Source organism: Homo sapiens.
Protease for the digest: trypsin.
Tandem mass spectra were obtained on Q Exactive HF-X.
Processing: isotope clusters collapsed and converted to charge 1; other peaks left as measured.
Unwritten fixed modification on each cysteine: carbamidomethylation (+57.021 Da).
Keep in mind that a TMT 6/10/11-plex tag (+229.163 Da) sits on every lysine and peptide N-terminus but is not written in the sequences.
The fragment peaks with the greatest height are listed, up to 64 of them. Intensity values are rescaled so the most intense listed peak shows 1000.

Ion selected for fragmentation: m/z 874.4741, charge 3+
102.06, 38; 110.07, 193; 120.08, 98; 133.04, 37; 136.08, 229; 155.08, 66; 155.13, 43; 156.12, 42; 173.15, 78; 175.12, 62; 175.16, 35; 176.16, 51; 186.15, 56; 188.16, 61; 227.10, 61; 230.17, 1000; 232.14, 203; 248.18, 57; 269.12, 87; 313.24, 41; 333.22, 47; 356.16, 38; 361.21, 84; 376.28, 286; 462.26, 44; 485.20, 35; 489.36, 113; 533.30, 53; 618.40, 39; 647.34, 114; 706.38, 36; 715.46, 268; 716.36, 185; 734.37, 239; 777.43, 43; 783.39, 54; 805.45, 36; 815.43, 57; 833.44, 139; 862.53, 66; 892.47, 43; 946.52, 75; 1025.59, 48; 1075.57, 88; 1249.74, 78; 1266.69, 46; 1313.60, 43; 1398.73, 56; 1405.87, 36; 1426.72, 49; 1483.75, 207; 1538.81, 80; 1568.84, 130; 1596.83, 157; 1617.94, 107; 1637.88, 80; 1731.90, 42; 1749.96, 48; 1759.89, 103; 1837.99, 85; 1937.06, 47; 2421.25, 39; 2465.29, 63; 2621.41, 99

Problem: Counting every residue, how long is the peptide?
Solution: Residue count: 16.

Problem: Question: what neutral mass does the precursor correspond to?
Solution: Evaluating 3 × (m/z − 1.00728) gives 2620.400 Da.

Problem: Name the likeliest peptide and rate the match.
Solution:
  MSAFKENCGIYFPEIK (prob. 99%)

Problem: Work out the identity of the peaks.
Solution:
| m/z | ion |
|---|---|
| 376.28 | y1 |
| 489.36 | y2 |
| 618.40 | y3 |
| 715.46 | y4 |
| 862.53 | y5 |
| 1025.59 | y6 |
| 361.21 | b1 |
| 1266.69 | b7 |
| 1426.72 | b8 |
| 1483.75 | b9 |
| 1596.83 | b10 |
| 1759.89 | b11 |
| 333.22 | a1 |
| 1398.73 | a8 |
| 1568.84 | a10 |
| 1731.90 | a11 |
| 2621.41 | prec |
| 102.06 | imm. E |
| 120.08 | imm. F |
| 133.04 | imm. C(cam) |
| 136.08 | imm. Y |
| 230.17 | intact tag |